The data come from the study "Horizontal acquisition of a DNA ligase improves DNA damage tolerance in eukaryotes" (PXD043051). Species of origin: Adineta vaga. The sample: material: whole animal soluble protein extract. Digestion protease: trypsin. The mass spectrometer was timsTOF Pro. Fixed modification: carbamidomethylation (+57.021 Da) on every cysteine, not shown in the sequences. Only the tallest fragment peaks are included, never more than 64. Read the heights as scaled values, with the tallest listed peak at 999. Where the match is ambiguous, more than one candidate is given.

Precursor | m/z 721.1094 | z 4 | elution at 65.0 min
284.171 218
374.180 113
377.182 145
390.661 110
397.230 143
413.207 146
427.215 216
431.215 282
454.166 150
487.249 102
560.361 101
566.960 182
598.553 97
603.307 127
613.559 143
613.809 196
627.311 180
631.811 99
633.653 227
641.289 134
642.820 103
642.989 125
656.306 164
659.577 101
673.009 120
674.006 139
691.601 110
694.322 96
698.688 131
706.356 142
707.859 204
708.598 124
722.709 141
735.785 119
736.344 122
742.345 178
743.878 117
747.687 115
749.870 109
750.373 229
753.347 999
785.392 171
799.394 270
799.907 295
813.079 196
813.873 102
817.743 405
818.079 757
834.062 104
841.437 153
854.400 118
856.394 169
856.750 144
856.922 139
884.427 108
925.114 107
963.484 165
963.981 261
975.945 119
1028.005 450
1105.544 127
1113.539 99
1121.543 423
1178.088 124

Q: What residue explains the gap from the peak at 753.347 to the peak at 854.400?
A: The gap is 101.053, which matches threonine (T), residue mass 101.048.

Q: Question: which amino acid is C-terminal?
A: K, lysine.

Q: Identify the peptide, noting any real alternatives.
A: LTTDPLWENVDVHLSGHLTPGEGEHK [99%]

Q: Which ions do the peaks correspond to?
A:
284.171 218 y2
374.180 113 unknown
377.182 145 y7^2
390.661 110 unknown
397.230 143 unknown
413.207 146 y3
427.215 216 unknown
431.215 282 b4
454.166 150 unknown
487.249 102 unknown
560.361 101 unknown
566.960 182 unknown
598.553 97 unknown
603.307 127 unknown
613.559 143 unknown
613.809 196 unknown
627.311 180 unknown
631.811 99 unknown
633.653 227 unknown
641.289 134 unknown
642.820 103 unknown
642.989 125 unknown
656.306 164 y6
659.577 101 unknown
673.009 120 unknown
674.006 139 unknown
691.601 110 unknown
694.322 96 unknown
698.688 131 unknown
706.356 142 unknown
707.859 204 unknown
708.598 124 unknown
722.709 141 unknown
735.785 119 unknown
736.344 122 unknown
742.345 178 unknown
743.878 117 unknown
747.687 115 y20^3
749.870 109 y14^2
750.373 229 unknown
753.347 999 y7
785.392 171 y21^3
799.394 270 y15^2
799.907 295 unknown
813.079 196 unknown
813.873 102 unknown
817.743 405 y22^3
818.079 757 y22^3 iso1
834.062 104 unknown
841.437 153 unknown
854.400 118 y8
856.394 169 unknown
856.750 144 unknown
856.922 139 y16^2
884.427 108 unknown
925.114 107 unknown
963.484 165 y18^2
963.981 261 y18^2 iso1
975.945 119 unknown
1028.005 450 y19^2
1105.544 127 unknown
1113.539 99 unknown
1121.543 423 unknown
1178.088 124 unknown